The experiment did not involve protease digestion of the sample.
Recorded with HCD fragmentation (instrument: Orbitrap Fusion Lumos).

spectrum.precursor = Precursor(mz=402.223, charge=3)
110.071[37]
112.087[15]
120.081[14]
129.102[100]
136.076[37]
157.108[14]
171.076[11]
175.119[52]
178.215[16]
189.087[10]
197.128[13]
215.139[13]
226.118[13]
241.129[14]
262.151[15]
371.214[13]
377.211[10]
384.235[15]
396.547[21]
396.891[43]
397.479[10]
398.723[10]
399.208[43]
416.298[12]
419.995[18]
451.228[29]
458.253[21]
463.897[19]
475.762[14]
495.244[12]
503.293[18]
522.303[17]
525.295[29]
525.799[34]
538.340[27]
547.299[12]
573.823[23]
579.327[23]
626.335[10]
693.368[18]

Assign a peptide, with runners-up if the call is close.
1. RQNINKFER (99%)

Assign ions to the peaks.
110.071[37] ?
112.087[15] imm R-NH3
120.081[14] imm F
129.102[100] ?
136.076[37] ?
157.108[14] y1-H2O
171.076[11] ?
175.119[52] y1
178.215[16] ?
189.087[10] ?
197.128[13] ?
215.139[13] ?
226.118[13] y3^2+
241.129[14] ?
262.151[15] ?
371.214[13] a3
377.211[10] ?
384.235[15] ?
396.547[21] precursor-NH3^3+
396.891[43] ?
397.479[10] ?
398.723[10] ?
399.208[43] b3
416.298[12] ?
419.995[18] ?
451.228[29] y3
458.253[21] ?
463.897[19] ?
475.762[14] ?
495.244[12] ?
503.293[18] INKF internal
522.303[17] ?
525.295[29] ?
525.799[34] ?
538.340[27] ?
547.299[12] ?
573.823[23] ?
579.327[23] y4
626.335[10] b5
693.368[18] y5

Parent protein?
Protein Wiz (WIZ, O95785), residues 1529 to 1537.